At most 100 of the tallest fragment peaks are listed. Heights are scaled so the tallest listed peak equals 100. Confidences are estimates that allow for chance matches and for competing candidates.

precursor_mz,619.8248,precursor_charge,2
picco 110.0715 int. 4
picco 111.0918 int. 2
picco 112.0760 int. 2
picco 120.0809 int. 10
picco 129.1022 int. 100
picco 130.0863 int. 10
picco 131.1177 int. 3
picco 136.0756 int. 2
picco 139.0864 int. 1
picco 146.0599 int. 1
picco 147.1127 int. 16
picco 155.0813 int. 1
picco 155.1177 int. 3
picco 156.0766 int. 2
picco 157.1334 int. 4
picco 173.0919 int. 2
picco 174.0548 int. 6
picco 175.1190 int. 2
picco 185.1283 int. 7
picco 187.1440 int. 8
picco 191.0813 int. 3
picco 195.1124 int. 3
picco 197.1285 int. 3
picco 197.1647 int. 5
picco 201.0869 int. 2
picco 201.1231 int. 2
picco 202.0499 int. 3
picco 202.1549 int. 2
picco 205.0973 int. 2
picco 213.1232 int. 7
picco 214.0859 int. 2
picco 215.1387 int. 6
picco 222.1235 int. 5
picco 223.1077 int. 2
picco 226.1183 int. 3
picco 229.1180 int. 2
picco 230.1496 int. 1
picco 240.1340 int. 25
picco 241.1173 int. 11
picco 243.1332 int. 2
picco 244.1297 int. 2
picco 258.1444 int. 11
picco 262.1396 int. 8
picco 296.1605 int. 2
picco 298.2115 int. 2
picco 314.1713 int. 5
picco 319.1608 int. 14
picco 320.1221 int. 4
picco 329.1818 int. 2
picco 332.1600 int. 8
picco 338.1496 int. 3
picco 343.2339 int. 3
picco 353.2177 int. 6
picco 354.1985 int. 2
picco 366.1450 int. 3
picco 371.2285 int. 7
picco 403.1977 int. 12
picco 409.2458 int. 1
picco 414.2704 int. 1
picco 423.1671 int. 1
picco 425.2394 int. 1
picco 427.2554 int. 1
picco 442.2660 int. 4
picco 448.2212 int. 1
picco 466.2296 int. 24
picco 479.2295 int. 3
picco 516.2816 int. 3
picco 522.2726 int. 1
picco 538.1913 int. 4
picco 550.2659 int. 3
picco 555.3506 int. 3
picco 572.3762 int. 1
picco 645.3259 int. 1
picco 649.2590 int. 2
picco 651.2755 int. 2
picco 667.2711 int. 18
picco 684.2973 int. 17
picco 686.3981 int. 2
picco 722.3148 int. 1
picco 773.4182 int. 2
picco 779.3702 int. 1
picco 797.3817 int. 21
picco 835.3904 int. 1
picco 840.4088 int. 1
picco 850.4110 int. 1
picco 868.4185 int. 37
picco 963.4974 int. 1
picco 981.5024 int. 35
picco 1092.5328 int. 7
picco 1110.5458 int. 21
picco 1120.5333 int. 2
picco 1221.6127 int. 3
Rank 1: KEIALW[Dioxidation]FGDK (prob. 0.90)
Elemental formula: C58H87N13O17
Mass error: +0.6 ppm
Share of listed intensity explained: 83%
Backbone bonds with an ion: 9 of 9
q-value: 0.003
Measured neutral mass: 1237.635 Da
Stretches of unproven order: none
Peaks accounted for: 120.08 [Imm-F] | 129.10 [y1-H2O] | 130.09 [y1-NH3] | 147.11 [y1] | 157.13 [IA-CO internal] | 185.13 [IA internal] | 205.10 [FG internal] | 215.14 [EI-CO internal] | 230.15 [a2] | 240.13 [b2-H2O] | 241.12 [b2-NH3] | 243.13 [EI internal] | 244.13 [y2-H2O] | 258.14 [b2] | 262.14 [y2] | 296.16 [EIA-H2O internal] | 298.21 [IAL internal] | 314.17 [EIA internal] | 319.16 [y3] | 320.12 [FGD internal] | 332.16 [LW[Dioxidation] internal] | 338.15 [W[Dioxidation]F-CO internal] | 343.23 [a3] | 353.22 [b3-H2O] | 354.20 [b3-NH3] | 366.15 [W[Dioxidation]F internal] | 371.23 [b3] | 403.20 [ALW[Dioxidation] internal] | 414.27 [a4] | 423.17 [W[Dioxidation]FG internal] | 425.24 [b4-NH3] | 427.26 [EIAL internal] | 442.27 [b4] | 448.22 [y4-H2O] | 466.23 [y4] | 479.23 [LW[Dioxidation]F internal] | 516.28 [IALW[Dioxidation] internal] | 538.19 [W[Dioxidation]FGD internal] | 550.27 [ALW[Dioxidation]F internal] | 555.35 [b5] | 667.27 [y5-NH3] | 684.30 [y5] | 773.42 [b6] | 779.37 [y6-H2O] | 797.38 [y6] | 850.41 [y7-H2O] | 868.42 [y7] | 963.50 [y8-H2O] | 981.50 [y8] | 1092.53 [b9] | 1110.55 [y9]

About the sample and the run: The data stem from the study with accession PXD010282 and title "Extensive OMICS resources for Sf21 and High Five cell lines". The study covers Spodoptera frugiperda and Trichoplusia ni. Experimental condition: strain: Sf21; material: cells; extract: tryptic peptides, high pH reversed-phase prefractionated; method: MaxQuant Andromeda peak list, HCD FTMS. Cleaved with trypsin. These are deconvoluted peaks, so an ion of higher charge, the precursor included, can appear at its 1+ m/z.